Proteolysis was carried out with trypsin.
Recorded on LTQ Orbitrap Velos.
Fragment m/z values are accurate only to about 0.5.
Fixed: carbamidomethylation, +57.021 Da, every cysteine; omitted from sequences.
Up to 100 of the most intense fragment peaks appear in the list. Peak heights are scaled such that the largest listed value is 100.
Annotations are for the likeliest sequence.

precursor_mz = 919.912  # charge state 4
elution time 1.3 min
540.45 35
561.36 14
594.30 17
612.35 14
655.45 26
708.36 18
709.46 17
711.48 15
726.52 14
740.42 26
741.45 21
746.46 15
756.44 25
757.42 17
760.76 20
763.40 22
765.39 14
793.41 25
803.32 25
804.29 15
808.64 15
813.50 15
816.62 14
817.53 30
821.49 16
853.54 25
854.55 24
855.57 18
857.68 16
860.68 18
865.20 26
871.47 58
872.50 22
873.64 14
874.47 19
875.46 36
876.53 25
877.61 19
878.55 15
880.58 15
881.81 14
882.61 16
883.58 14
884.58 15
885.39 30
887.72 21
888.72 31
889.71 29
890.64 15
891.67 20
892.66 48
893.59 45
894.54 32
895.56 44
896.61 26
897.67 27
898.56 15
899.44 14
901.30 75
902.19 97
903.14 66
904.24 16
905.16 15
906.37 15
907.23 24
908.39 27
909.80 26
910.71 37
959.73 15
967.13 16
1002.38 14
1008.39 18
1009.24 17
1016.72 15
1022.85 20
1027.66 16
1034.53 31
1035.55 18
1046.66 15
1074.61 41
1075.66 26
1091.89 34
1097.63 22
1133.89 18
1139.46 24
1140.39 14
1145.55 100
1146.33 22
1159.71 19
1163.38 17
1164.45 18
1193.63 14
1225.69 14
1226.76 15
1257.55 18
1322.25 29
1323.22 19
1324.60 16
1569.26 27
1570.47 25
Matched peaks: y5 at 540.45; y6 at 655.45; y7 at 756.44; y8 at 871.47; y9 at 1034.53; b5 at 612.35; b6 at 711.48; b8 at 895.56; b19++ at 1027.66; b20++ at 1091.89; b23++ at 1257.55; b24++ at 1322.25; b28++ at 1569.26; b5-H2O at 594.30; y18++ or y28+++ at 1022.85; y8 isotope at 872.50; b8 isotope at 896.61; y9 isotope at 1035.55
Possible peptides: {"AETYFVALDDTGHVINSGYQTCAEYDTDPQAPK": "almost certain"}
Mods: only the fixed ones | Elemental formula: C160H234N40O58S | Monoisotopic mass: 3675.6311 Da | Neutral mass: 3675.619 Da | Order not shown by the fragments: A1-F5, A7-L8, D9-Y19, T21-A23, P29-K33